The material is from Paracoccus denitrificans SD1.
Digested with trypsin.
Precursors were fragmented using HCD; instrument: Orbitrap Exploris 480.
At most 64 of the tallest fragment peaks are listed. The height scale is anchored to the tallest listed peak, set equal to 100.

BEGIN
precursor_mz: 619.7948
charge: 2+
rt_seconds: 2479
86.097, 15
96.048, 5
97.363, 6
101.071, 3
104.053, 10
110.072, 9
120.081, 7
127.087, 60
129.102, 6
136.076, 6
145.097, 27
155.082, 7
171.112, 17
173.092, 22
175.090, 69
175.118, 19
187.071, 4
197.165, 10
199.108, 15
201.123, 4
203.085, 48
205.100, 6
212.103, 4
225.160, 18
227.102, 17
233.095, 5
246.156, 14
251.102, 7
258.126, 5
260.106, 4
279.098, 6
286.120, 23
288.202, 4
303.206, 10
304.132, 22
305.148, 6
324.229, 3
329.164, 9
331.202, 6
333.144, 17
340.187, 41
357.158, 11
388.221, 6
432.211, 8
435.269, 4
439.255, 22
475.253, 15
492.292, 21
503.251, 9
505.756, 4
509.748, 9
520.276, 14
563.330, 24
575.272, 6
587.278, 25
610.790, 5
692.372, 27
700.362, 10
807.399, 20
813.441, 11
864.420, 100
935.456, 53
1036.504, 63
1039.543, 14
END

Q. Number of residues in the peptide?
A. The peptide is 12 residues long.

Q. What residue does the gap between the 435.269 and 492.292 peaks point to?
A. The difference is 57.023, which corresponds to glycine (G), residue mass 57.021.

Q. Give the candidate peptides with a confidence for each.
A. AMTAGDEAGFIR
How sure: almost certain

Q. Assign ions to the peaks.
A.
- y1, 175.12
- y2, 288.20
- y3, 435.27
- y4, 492.29
- y5, 563.33
- y6, 692.37
- y7, 807.40
- y8, 864.42
- y9, 935.46
- y10, 1036.50
- b2, 203.09
- b3, 304.13
- y10-18(2+), 509.75
- y11-18(2+), 575.27
- b3-18, 286.12
- b4-18, 357.16
- a2, 175.09
- p-18(2+), 610.79
- TA-28 internal, 145.10
- TA-18 internal, 155.08
- TA internal, 173.09
- MT-28 internal, 205.10
- MT internal, 233.10
- imm L/I, 86.10
- imm M, 104.05
- imm F, 120.08